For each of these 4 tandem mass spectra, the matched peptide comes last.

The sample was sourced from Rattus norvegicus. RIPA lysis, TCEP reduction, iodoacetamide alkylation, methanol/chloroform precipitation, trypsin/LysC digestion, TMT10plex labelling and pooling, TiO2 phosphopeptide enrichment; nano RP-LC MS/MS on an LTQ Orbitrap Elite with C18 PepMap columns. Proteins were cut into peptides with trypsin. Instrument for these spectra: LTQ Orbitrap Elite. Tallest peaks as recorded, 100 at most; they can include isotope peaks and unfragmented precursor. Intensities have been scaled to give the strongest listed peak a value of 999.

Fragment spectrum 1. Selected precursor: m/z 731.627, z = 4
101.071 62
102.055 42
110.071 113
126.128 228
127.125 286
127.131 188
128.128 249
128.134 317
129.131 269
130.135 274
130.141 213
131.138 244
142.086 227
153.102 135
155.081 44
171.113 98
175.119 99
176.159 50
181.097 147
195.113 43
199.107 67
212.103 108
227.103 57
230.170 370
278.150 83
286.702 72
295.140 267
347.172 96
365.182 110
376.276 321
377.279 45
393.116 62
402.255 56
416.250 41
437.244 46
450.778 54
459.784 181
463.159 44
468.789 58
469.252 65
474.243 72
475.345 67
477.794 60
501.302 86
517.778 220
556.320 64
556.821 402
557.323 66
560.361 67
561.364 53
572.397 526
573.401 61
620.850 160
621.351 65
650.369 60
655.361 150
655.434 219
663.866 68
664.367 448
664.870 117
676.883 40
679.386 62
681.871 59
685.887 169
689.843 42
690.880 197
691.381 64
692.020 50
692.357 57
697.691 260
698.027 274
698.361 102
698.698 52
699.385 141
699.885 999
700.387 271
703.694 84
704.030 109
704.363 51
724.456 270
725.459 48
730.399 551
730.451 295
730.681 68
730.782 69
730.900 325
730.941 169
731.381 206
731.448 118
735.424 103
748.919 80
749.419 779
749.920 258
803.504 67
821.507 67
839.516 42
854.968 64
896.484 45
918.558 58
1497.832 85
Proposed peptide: [+229.1629]-EK[+229.1629]SPPDQSAVPNT[+79.9663]PPST[+79.9663]PVK[+229.1629] (98%)
PTMs: a TMT 6/10/11-plex tag on the N-terminus, a TMT 6/10/11-plex tag on K2, phosphorylation on T13, phosphorylation on T17 and a TMT 6/10/11-plex tag on K20 | Precursor neutral mass: 2922.479 Da
Explained peaks:
immonium Q: 101.071
immonium E: 102.055
reporter: 126.128
reporter: 127.125
reporter: 127.131
reporter: 128.128
reporter: 128.134
reporter: 129.131
reporter: 130.135
reporter: 130.141
reporter: 131.138
int. AV: 171.113
int. PP: 195.113
int. PN: 212.103
intact tag: 230.170
y3^2: 286.702
y1: 376.276
y1 isotope: 377.279
int. PNT[+79.9663]: 393.116
b3^2: 402.255
b4^2: 450.778
int. T[+79.9663]PPS: 463.159
y7-98^2: 468.789
y6^2: 469.252
y2: 475.345
y7^2: 517.778
b6^2: 556.821
b6^2 isotope: 557.323
y3: 572.397
y3 isotope: 573.401
b7^2: 620.850
b7^2 isotope: 621.351
b8-18^2: 655.361
y4-98: 655.434
b8^2: 664.367
b8^2 isotope: 664.870
b9-18^2: 690.880
b9-18^2 isotope: 691.381
b9^2: 699.885
b9^2 isotope: 700.387
b10^2: 749.419
b10^2 isotope: 749.920
b3: 803.504
y6-98: 839.516
b12^2: 854.968
b13-98^2: 896.484
b10: 1497.832

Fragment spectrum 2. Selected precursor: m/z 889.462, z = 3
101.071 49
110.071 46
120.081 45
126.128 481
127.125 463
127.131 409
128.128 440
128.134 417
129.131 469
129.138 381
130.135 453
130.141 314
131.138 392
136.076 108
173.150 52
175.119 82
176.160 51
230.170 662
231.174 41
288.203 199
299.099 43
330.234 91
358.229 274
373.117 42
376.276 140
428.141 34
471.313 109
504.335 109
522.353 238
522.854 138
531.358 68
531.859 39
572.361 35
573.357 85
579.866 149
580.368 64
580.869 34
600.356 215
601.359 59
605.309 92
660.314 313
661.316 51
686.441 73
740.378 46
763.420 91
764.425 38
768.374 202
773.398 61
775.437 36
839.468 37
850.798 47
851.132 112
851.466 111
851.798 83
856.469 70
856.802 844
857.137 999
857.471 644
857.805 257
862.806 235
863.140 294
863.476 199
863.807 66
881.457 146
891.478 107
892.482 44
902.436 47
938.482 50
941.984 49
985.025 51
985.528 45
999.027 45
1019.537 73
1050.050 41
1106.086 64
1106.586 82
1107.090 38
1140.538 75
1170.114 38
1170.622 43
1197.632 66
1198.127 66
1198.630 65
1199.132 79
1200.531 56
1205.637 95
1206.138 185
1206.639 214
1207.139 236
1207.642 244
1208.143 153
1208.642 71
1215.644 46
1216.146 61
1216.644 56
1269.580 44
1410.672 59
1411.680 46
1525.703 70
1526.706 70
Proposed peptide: [+229.1629]-QLEYQQFEDDK[+229.1629]LS[+79.9663]QK[+229.1629] (99%)
PTMs: a TMT 6/10/11-plex tag on the N-terminus, a TMT 6/10/11-plex tag on K11, phosphorylation on S13 and a TMT 6/10/11-plex tag on K15 | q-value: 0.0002 | Precursor neutral mass: 2665.364 Da
Explained peaks:
immonium Q: 101.071
immonium F: 120.081
reporter: 126.128
reporter: 127.125
reporter: 127.131
reporter: 128.128
reporter: 128.134
reporter: 129.131
reporter: 129.138
reporter: 130.135
reporter: 130.141
reporter: 131.138
immonium Y: 136.076
intact tag: 230.170
intact tag isotope: 231.174
a1: 330.234
b1: 358.229
y1: 376.276
b2: 471.313
y2: 504.335
y5-98^2: 522.353
y5-98^2 isotope: 522.854
a3: 572.361
y3-98: 573.357
y6-98^2: 579.866
y6-98^2 isotope: 580.368
y6-98^2 2nd isotope: 580.869
b3: 600.356
b3 isotope: 601.359
y4-98: 686.441
b4: 763.420
b4 isotope: 764.425
y9-98^2: 775.437
y10-98^2: 839.468
prec-98^3: 856.802
prec-98^3 isotope: 857.137
prec-98^3 2nd isotope: 857.471
prec-98^3 3rd isotope: 857.805
b5: 891.478
b5 isotope: 892.482
b11^2: 941.984
y12-98^2: 985.025
y12-98^2 isotope: 985.528
b6: 1019.537
y14-98^2: 1106.086
y14-98^2 isotope: 1106.586
y14-98^2 2nd isotope: 1107.090
b9: 1410.672
b9 isotope: 1411.680
b10: 1525.703
b10 isotope: 1526.706

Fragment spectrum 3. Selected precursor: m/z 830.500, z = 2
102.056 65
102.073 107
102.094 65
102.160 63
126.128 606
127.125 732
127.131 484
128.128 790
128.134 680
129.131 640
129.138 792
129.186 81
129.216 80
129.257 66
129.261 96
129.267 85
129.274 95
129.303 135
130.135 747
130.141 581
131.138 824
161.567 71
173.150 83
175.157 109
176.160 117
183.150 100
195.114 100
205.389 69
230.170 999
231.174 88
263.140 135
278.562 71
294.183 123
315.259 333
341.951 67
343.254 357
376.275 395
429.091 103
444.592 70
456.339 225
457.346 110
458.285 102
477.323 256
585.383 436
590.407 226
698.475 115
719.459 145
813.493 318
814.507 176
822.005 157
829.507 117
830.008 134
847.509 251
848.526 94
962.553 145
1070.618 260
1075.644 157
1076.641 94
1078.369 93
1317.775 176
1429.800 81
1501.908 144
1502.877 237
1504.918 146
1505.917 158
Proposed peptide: [+229.1629]-ILELDQELTK[+229.1629] (99%)
PTMs: a TMT 6/10/11-plex tag on the N-terminus and a TMT 6/10/11-plex tag on K10 | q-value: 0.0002 | Precursor neutral mass: 1658.985 Da
Explained peaks:
immonium E: 102.056
reporter: 126.128
reporter: 127.125
reporter: 127.131
reporter: 128.128
reporter: 128.134
reporter: 129.131
reporter: 129.138
reporter: 130.135
reporter: 130.141
reporter: 131.138
intact tag: 230.170
intact tag isotope: 231.174
a1: 315.259
b1: 343.254
y1: 376.275
b2: 456.339
b2 isotope: 457.346
y2: 477.323
b3: 585.383
y3: 590.407
b4: 698.475
y4: 719.459
b5: 813.493
y5: 847.509
y6: 962.553

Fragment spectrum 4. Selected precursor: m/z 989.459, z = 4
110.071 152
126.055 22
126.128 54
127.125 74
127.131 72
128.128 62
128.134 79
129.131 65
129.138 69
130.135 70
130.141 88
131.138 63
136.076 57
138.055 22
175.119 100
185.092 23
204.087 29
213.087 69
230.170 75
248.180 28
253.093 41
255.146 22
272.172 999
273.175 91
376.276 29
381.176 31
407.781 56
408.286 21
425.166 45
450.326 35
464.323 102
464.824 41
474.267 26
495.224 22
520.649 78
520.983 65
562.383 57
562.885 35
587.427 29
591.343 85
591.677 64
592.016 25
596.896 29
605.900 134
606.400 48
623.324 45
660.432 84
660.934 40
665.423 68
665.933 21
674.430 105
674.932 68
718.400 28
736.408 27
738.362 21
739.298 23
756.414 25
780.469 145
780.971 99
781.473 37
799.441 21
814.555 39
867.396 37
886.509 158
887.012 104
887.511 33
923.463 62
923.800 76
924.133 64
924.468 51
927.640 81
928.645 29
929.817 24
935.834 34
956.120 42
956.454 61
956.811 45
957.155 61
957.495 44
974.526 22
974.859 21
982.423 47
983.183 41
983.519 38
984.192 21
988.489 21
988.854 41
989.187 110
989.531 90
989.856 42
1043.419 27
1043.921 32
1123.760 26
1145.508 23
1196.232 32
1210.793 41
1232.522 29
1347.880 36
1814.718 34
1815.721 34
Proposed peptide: [+229.1629]-K[+229.1629]VQIPVSHPDPDPVS[+79.9663]DNEDDSYDEDVHDPR (95%)
PTMs: a TMT 6/10/11-plex tag on the N-terminus, a TMT 6/10/11-plex tag on K1 and phosphorylation on S15 | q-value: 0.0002 | Precursor neutral mass: 3953.807 Da
Explained peaks:
immonium H: 110.071
reporter: 126.128
reporter: 127.125
reporter: 127.131
reporter: 128.128
reporter: 128.134
reporter: 129.131
reporter: 129.138
reporter: 130.135
reporter: 130.141
reporter: 131.138
immonium Y: 136.076
y1: 175.119
int. PD-28: 185.092
int. PD: 213.087
intact tag: 230.170
int. HD: 253.093
y2-17: 255.146
y2: 272.172
y2 isotope: 273.175
b3^2: 407.781
b3^2 isotope: 408.286
int. PDPD: 425.166
b4^2: 464.323
b4^2 isotope: 464.824
b10^3: 520.649
b10^3 isotope: 520.983
b6^2: 562.383
b6^2 isotope: 562.885
b1: 587.427
b12^3: 591.343
b12^3 isotope: 591.677
b12^3 2nd isotope: 592.016
b7-18^2: 596.896
b7^2: 605.900
b7^2 isotope: 606.400
y5: 623.324
b8-18^2: 665.423
b8^2: 674.430
b8^2 isotope: 674.932
b10^2: 780.469
b10^2 isotope: 780.971
b10^2 2nd isotope: 781.473
b3: 814.555
y7: 867.396
b12^2: 886.509
b12^2 isotope: 887.012
b12^2 2nd isotope: 887.511
b4: 927.640
b4 isotope: 928.645
y8: 982.423
y18-98^2: 1043.419
y18-98^2 isotope: 1043.921
b6: 1123.760
b7: 1210.793
y10: 1232.522